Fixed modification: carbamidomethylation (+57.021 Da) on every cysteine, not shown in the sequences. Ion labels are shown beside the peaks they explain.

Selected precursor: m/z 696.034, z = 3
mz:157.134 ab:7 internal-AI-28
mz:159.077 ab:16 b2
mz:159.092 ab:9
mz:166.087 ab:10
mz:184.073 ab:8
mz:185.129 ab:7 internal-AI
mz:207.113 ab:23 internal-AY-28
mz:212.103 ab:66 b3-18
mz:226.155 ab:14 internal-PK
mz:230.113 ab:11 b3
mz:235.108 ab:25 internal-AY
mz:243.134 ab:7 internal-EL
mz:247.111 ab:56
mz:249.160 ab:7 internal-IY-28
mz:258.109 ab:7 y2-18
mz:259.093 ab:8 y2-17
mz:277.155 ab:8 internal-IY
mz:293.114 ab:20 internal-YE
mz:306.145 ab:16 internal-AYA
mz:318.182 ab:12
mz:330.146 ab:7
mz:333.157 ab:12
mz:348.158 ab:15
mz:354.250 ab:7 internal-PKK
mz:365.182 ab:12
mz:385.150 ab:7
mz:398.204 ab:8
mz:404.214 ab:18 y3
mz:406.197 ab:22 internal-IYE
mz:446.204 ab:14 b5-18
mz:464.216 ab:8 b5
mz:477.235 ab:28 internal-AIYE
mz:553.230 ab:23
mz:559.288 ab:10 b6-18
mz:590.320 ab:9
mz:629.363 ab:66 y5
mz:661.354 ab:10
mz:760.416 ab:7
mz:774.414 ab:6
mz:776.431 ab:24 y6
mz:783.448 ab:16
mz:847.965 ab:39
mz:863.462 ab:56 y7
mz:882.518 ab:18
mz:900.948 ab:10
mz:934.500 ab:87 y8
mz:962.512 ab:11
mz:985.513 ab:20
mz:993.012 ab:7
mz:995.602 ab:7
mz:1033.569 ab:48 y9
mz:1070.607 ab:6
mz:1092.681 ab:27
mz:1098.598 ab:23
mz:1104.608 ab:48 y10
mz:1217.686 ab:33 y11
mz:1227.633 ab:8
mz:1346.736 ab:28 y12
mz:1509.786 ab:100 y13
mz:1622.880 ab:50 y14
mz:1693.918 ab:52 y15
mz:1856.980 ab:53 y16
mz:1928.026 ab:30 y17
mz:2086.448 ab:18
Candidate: GTAYAIYELAVASFPKKQE - confident, 99%
Elemental formula: C97H148N22O29; Monoisotopic mass: 2085.0783 Da; Backbone bonds with an ion: 14 of 18; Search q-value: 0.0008; Source protein: Cytochrome c oxidase subunit 7A2, mitochondrial (COX7A2, P14406); Organism: Homo sapiens; Observed mass: 2085.080 Da; Residues whose order the peaks leave open: G1-T2, P15-K16, K17-E19

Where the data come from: Organism: Homo sapiens. Note that the peptides were measured with no protease digestion. Acquired on Q Exactive HF.